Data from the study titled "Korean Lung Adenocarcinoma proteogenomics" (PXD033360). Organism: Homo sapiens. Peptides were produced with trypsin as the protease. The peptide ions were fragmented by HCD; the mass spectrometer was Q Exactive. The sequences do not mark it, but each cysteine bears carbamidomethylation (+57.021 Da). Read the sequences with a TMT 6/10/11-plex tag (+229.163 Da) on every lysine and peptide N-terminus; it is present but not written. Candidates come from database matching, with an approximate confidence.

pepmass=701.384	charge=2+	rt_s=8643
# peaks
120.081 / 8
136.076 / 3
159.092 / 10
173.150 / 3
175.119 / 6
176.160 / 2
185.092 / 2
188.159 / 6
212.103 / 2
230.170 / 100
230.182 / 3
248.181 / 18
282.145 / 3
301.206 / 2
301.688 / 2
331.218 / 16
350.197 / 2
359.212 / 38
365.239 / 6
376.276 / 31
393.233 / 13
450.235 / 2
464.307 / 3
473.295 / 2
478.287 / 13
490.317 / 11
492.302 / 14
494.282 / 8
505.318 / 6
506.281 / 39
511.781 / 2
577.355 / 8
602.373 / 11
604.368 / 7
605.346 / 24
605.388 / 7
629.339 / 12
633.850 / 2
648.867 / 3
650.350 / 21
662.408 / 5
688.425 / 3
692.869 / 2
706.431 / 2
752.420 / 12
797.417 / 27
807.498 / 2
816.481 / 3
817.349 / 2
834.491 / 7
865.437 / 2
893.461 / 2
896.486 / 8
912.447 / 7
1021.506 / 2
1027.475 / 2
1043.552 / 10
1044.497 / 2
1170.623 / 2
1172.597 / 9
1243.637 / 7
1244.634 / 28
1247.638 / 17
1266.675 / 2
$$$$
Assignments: 376.276: y1 +K | 490.317: y2 +N | 650.350: y3 +C | 797.417: y4 +F | 896.486: y5 +V | 1043.552: y6 +F | 359.212: b1 +E | 506.281: b2 +F | 605.346: b3 +V | 752.420: b4 +F | 912.447: b5 +C | 473.295: y2-NH3 | 331.218: a1 | 478.287: a2 | 577.355: a3 | 692.869: precursor-NH3++ | 120.081: imm F | 230.170: intact tag
Call: EFVFCNK - 99%
Mods: only the fixed ones
Explained intensity: 59%
Bond coverage: 6 of 6
Protein's organism: Homo sapiens
Measured neutral mass: 1400.753 Da